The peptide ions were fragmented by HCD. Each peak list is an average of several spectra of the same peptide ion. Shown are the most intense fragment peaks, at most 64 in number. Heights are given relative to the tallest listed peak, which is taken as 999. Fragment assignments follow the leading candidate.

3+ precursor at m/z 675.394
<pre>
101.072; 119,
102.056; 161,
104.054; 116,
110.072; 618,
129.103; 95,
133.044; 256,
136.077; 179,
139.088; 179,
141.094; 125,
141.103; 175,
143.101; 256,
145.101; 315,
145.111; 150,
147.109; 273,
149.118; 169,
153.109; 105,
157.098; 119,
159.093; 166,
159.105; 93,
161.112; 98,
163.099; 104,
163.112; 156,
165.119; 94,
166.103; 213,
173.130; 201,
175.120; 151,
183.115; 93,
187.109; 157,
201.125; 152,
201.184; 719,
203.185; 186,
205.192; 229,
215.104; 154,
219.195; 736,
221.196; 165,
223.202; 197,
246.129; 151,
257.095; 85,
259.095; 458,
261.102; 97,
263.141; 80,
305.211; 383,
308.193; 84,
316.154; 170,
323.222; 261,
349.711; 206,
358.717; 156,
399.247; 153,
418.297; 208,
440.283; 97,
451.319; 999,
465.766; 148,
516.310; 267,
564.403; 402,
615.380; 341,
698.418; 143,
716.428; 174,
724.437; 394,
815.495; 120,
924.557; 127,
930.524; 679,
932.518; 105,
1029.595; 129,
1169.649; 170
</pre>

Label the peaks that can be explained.
mz,ion
451.32,y1
564.40,y2
724.44,y3
924.56,y5
516.31,b2
615.38,b3
716.43,b4
815.50,b5
930.52,b6
1029.60,b7
698.42,b4-H2O
1169.65,b9-H2O
316.15,internal-TVD
133.04,immonium C(cam)
305.21,tag ion

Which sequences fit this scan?
#1 (itraq8)-PNVTVDVASLC(cam)LK(itraq8) [99%]

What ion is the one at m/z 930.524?
The ion observed at m/z 930.524 is b6. It represents the first 6 residues (PNVTVD), charge 1+.

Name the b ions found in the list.
b2, b3, b4, b5, b6 and b7.

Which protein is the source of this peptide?
Gamma-glutamyl phosphate reductase (proA, P07004), residues 123 to 135.

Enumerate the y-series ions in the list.
y1, y2, y3 and y5.